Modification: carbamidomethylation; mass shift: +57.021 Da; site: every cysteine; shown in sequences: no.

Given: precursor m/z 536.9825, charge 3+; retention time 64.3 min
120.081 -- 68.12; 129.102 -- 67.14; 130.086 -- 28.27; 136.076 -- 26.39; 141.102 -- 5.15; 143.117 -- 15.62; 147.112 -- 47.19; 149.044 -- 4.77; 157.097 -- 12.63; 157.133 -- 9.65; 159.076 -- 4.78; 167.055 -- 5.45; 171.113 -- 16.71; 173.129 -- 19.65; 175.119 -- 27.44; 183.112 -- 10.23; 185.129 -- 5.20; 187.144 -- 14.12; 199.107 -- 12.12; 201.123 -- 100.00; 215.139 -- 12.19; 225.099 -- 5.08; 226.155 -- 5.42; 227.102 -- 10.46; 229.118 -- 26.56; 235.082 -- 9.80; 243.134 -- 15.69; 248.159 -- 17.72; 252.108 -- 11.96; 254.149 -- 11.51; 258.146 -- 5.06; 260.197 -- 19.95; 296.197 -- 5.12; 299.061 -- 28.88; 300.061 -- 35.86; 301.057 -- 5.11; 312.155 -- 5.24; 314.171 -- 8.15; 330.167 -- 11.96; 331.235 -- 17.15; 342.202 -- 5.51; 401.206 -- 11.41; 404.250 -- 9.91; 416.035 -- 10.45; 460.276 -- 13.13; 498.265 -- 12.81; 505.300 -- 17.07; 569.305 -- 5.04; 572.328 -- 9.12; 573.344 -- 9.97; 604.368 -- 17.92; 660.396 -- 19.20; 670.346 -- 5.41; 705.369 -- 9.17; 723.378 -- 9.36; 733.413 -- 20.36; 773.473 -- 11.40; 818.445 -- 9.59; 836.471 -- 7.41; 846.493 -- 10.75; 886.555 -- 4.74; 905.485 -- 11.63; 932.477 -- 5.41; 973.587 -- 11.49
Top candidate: LGTINHSLLSIEALK - 0.99
Mods: none | Molecular formula: C72H125N19O22 | Calculated monoisotopic mass: 1607.9247 Da | Share of listed intensity explained: 35% | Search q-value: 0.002 | Observed mass: 1607.926 Da | Order not fixed by the main ion series: L1-G2, T3-H6, S10-I11
Annotation: 129.102: y1-H2O, 147.112: y1, 130.086: y1-NH3, 260.197: y2, 660.396: y6, 331.235: y3, 171.113: b2, 143.117: a2, 460.276: y4, 330.167: internal SIE, 254.149: b3-H2O, 973.587: y9, 401.206: internal SIEA, 773.473: y7, 818.445: b8-H2O, 723.378: b7, 705.369: b7-H2O, 314.171: internal IEA, 836.471: b8, 312.155: internal SIE-H2O, 886.555: y8
Further peaks fit a co-eluting peptide: DLLEVTGVTK, 2+, precursor 537.81. Ions: 229.118: b2, 248.159: y2, 342.202: b3, 404.250: y4, 505.300: y5, 604.368: y6, 733.413: y7, 846.493: y8

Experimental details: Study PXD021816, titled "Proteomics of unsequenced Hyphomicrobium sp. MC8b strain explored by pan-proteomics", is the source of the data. Sample species: Hyphomicrobium sp. MC8b. The sample: strain: MC8b; material: cells; medium: mineral minimal medium; time: exponential phase; genome: PRJEB40967. Proteolysis: trypsin. These spectra were measured on Q Exactive HF.